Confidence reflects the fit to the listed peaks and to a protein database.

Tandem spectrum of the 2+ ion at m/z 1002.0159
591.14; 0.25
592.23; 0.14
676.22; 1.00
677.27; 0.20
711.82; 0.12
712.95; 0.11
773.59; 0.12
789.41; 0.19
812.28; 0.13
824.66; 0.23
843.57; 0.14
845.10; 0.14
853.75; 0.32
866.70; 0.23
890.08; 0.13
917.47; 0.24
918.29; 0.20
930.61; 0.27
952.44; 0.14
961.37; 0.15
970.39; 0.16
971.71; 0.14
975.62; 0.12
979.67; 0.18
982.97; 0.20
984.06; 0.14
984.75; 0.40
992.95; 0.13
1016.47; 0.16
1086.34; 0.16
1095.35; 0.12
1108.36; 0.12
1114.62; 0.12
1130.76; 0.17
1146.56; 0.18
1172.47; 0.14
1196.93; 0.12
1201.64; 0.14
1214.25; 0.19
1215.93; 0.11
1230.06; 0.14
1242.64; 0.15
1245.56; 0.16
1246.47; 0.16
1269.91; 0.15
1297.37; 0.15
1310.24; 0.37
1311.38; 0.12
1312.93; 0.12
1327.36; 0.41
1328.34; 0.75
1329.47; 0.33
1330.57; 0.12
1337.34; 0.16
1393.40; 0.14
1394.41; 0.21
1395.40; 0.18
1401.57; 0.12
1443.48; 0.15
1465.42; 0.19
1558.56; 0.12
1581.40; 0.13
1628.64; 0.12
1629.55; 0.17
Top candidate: M(ox)NIADNPTNVQLPGVYIK
How sure: 90%
Modifications: oxidation on M1 | Monoisotopic mass: 2002.0194 Da | Bond coverage: 6 of 17 | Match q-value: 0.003 | Precursor neutral mass: 2002.017 Da | Cleavage: one end was not made by the enzyme | Residues whose order the peaks leave open: M1-I3, A4-N6, P7-N9, P13-K18
Annotated peaks: {"y6": 676.22, "y6+i": 677.27, "y7": 789.41, "y8": 917.47, "precursor-18^2": 992.95, "y9": 1016.47, "b10": 1086.34, "b11": 1214.25, "b12": 1327.36, "y12": 1328.34, "y12+i": 1329.47, "y15": 1628.64}

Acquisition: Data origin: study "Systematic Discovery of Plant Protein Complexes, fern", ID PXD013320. Derived from Ceratopteris richardii. Recorded for this sample: run type: fraction series; material: frond extract; extract: native extract, size exclusion chromatography. Digestion: trypsin. Acquired on Orbitrap Fusion. Fragments were measured at unit resolution, so match them within 0.5 m/z.